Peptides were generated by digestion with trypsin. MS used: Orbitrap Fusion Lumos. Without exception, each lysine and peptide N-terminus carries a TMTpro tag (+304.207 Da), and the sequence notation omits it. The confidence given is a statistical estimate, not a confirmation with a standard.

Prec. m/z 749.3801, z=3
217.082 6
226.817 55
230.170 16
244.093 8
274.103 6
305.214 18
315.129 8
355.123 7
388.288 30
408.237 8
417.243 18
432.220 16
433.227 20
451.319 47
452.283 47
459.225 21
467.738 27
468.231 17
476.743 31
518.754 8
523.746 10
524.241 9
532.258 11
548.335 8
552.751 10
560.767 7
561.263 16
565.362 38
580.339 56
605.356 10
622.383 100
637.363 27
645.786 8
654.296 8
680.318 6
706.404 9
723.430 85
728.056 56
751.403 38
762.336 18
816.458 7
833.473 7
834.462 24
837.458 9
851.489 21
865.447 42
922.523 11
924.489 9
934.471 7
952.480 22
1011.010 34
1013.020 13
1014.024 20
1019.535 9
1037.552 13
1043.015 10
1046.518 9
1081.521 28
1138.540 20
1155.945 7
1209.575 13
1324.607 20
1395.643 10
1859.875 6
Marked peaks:
451.319: y1+
565.362: y2+
622.383: y3+
723.430: y4+
851.489: y5+
922.523: y6+
1037.552: y7+
452.283: b1+
580.339: b2+
637.363: b3+
751.403: b4+
865.447: b5+
952.480: b6+
1081.521: b7+
1138.540: b8+
1209.575: b9+
1324.607: b10+
1395.643: b11+
548.335: y2-NH3+
605.356: y3-NH3+
706.404: y4-NH3+
833.473: y5-H2O+
834.462: y5-NH3+
417.243: y5-H2O++
1019.535: y7-H2O+
934.471: b6-H2O+
837.458: a5+
924.489: a6+
217.082: internal-SE
244.093: internal-GAD
274.103: internal-SEG
315.129: internal-DAQ
305.214: tag ion
Top hit: FQGNNSEGADAQTGNK, probability 99%
Modifications: only the fixed ones | Formula: C81[13C]14H150N24[15N]4O34 | Monoisotopic mass: 2245.1220 Da | Backbone bonds with an ion: 15 of 15 | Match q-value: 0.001 | Neutral mass: 2245.118 Da | Specificity: one end was not made by the enzyme | Order not shown by the fragments: none